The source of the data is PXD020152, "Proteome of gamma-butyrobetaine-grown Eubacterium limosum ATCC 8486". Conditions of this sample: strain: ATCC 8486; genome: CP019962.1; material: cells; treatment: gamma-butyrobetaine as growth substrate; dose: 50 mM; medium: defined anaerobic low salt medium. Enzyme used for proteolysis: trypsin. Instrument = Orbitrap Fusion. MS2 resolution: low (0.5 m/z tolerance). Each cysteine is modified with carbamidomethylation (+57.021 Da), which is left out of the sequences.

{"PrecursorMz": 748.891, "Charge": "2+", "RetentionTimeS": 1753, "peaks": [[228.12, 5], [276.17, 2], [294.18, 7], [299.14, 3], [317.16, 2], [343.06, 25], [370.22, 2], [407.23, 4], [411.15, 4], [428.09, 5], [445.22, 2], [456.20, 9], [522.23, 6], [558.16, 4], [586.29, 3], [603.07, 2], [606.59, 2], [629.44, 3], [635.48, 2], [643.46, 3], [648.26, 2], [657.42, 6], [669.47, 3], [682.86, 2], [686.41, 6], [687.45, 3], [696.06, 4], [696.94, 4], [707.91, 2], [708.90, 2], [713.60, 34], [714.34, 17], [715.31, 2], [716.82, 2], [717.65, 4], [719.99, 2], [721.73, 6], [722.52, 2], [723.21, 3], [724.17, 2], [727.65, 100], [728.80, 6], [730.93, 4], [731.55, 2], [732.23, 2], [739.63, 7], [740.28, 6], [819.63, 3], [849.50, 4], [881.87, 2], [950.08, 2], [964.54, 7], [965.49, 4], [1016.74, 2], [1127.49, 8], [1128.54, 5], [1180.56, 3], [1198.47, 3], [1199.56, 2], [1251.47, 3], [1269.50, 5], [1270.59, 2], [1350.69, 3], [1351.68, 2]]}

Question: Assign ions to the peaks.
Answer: 317.16 y3, 629.44 y7, 686.41 y8, 849.50 y9, 964.54 y10, 1127.49 y11, 299.14 b3, 370.22 b4, 648.26 b6, 1350.69 b14, 669.47 y8-NH3, 687.45 y8 isotope, 965.49 y10 isotope, 1128.54 y11 isotope, 1351.68 b14 isotope

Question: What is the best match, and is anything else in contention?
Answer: {"INAAYDYGGAALAVK": "confident"}

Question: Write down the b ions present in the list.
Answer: b3, b4, b6 and b14.

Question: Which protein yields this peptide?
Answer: Cell envelope-related transcriptional attenuator domain-containing protein (B2M23_07210, A0AAC9QTE0), residues 113 to 127.

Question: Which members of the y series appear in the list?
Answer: y3, y7, y8, y9, y10 and y11.

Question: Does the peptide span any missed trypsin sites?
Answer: None were missed.